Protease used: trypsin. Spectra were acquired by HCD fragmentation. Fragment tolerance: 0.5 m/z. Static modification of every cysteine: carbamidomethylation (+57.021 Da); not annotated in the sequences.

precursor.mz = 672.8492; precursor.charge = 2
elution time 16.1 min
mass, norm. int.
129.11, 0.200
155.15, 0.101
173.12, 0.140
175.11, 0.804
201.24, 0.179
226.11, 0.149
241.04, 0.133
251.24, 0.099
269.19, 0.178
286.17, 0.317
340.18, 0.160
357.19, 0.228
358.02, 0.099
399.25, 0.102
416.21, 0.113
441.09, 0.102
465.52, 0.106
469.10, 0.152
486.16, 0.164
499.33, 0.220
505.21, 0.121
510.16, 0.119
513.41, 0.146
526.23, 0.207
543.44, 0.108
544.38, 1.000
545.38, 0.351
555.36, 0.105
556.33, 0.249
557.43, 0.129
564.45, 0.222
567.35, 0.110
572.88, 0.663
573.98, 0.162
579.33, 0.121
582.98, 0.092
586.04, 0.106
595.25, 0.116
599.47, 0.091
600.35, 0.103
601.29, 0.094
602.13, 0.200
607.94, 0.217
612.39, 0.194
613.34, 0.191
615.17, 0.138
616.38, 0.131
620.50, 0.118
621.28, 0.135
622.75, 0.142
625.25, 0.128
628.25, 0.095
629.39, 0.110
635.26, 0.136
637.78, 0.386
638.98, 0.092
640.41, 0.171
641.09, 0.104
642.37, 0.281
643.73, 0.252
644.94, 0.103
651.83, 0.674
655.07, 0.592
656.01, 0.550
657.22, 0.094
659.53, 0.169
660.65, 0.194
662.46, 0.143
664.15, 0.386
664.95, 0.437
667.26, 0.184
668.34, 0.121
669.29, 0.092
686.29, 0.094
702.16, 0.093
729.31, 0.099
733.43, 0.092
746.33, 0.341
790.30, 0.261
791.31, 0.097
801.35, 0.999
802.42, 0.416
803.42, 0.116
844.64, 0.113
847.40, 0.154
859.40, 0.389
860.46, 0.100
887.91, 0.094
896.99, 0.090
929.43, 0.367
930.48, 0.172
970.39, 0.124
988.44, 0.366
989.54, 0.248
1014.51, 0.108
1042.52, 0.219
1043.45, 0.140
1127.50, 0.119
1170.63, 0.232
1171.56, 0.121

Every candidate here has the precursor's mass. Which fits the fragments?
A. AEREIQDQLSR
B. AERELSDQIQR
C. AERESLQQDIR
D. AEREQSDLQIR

The answer is B, AERELSDQIQR.

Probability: 99%
Peak assignments: y1 175.11; y3 416.21; y4 544.38; y6 746.33; y7 859.40; y8 988.44; y9^2 572.88; y10^2 637.78; b3 357.19; b4 486.16; b6 686.29; b7 801.35; b8 929.43; b9 1042.52; b10 1170.63; y2-NH3 286.17; y3-NH3 399.25; y6-NH3 729.31; b3-NH3 340.18; b4-NH3 469.10; a2 173.12; parent-H2O^2 664.15; y4 M+1 545.38; b7 M+1 802.42; y7 M+1 860.46; b8 M+1 930.48; y8 M+1 989.54; b9 M+1 1043.45; b10 M+1 1171.56